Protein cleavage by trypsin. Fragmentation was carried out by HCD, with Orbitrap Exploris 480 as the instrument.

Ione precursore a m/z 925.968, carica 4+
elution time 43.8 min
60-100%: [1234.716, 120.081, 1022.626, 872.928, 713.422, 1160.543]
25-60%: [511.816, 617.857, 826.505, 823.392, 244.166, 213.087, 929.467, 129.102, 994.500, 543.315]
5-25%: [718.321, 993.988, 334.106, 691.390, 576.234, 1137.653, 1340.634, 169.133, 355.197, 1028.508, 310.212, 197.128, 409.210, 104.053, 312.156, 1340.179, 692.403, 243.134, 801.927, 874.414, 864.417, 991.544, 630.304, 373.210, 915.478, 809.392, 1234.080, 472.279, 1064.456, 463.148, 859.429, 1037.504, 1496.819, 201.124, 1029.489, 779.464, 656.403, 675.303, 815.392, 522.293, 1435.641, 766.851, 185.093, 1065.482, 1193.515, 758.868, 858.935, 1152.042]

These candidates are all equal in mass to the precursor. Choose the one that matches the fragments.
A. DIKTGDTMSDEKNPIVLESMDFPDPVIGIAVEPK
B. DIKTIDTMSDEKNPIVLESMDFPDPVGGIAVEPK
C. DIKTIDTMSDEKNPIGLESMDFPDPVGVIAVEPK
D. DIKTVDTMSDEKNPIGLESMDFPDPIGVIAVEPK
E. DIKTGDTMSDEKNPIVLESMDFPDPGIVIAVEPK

A, which is DIKTGDTMSDEKNPIVLESMDFPDPVIGIAVEPK. The number of matched b and y ions is 27 for A, 6 for B, 5 for C, 18 for D and 25 for E.

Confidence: high
Matched peaks: 244.166 [y2], 373.210 [y3], 472.279 [y4], 543.315 [y5], 656.403 [y6], 713.422 [y7], 826.505 [y8], 1022.626 [y10], 511.816 [y10^2+], 1137.653 [y11], 1234.716 [y12], 617.857 [y12^2+], 691.390 [y13^2+], 1496.819 [y14], 630.304 [b6], 1064.456 [b10], 1193.515 [b11], 1435.641 [b13], 718.321 [b13^2+], 766.851 [b14^2+], 823.392 [b15^2+], 872.928 [b16^2+], 929.467 [b17^2+], 993.988 [b18^2+], 1037.504 [b19^2+], 1160.543 [b21^2+], 1234.080 [b22^2+], 129.102 [y1-18], 355.197 [y3-18], 864.417 [b16-17^2+], 1028.508 [b19-18^2+], 201.124 [a2], 169.133 [internal PV-28], 185.093 [internal PD-28], 197.128 [internal PV], 213.087 [internal PD], 243.134 [internal LE], 310.212 [internal PIV], 312.156 [internal DPV], 334.106 [internal MSD], 409.210 [internal PDPV], 463.148 [internal MSDE], 522.293 [internal PDPVI], 104.053 [imm M], 120.081 [imm F]